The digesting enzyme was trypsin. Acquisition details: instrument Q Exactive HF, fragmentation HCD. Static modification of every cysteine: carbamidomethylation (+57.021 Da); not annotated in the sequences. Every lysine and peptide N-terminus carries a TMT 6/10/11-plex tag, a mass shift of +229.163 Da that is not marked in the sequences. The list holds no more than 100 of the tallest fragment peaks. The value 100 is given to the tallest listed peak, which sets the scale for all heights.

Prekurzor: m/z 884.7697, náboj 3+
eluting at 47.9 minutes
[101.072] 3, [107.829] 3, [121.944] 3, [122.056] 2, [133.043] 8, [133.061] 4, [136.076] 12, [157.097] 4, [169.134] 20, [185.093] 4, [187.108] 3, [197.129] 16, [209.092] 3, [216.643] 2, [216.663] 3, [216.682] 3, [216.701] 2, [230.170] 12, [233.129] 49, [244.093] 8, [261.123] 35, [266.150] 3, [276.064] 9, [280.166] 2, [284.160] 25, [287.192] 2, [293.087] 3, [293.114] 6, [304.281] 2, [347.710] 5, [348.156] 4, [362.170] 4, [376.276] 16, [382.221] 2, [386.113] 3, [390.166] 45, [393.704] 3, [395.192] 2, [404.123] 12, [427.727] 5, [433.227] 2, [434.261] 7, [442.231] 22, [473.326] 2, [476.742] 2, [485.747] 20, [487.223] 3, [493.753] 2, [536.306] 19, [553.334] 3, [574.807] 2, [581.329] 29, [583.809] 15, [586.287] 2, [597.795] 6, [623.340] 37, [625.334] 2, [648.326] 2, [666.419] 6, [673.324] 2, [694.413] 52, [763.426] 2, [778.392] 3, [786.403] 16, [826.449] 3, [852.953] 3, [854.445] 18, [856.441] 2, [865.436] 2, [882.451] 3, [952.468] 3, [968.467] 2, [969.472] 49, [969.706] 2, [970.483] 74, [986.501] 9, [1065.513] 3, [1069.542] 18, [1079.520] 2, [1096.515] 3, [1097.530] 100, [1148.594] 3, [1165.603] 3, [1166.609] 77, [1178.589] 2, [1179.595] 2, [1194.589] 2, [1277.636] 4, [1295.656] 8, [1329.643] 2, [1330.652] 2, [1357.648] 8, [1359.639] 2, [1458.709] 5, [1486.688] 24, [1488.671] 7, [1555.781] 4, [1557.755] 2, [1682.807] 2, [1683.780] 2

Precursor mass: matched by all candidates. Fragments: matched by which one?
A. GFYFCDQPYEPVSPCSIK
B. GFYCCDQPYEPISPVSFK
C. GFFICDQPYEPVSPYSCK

C
The matched b and y ions number 4 for A, 3 for B and 26 for C.

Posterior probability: 99%
Explained peaks:
y1 376.276
y2 536.306
y3 623.340
y4 786.403
y4^2 393.704
y5^2 442.231
y6 970.483
y6^2 485.747
y8 1166.609
y8^2 583.809
y9 1295.656
y9^2 648.326
y10 1458.709
y11 1555.781
y11^2 778.392
b1 287.192
b2 434.261
b3 581.329
b4 694.413
b5 854.445
b6 969.472
b7 1097.530
b8 1194.589
b9 1357.648
b10 1486.688
b12 1682.807
y5-H2O^2 433.227
y6-H2O 952.468
y6-H2O^2 476.742
y8-H2O 1148.594
y8-H2O^2 574.807
y9-H2O 1277.636
b7-H2O 1079.520
a3 553.334
a4 666.419
a5 826.449
a7 1069.542
a9 1329.643
int. SP-CO 157.097
int. PV-CO 169.134
int. SP 185.093
int. VS 187.108
int. PV 197.129
int. PY-CO 233.129
int. DQ 244.093
int. PY 261.123
int. PVS-H2O 266.150
int. CD 276.064
int. PVS 284.160
int. YE 293.114
int. SPY 348.156
int. PYE 390.166
int. CDQ 404.123
int. PYEP 487.223
int. PYEPV 586.287
int. PYEPVS 673.324
imm. Q 101.072
imm. C(cam) 133.043
imm. Y 136.076
tag ion 230.170
a9 13C 1330.652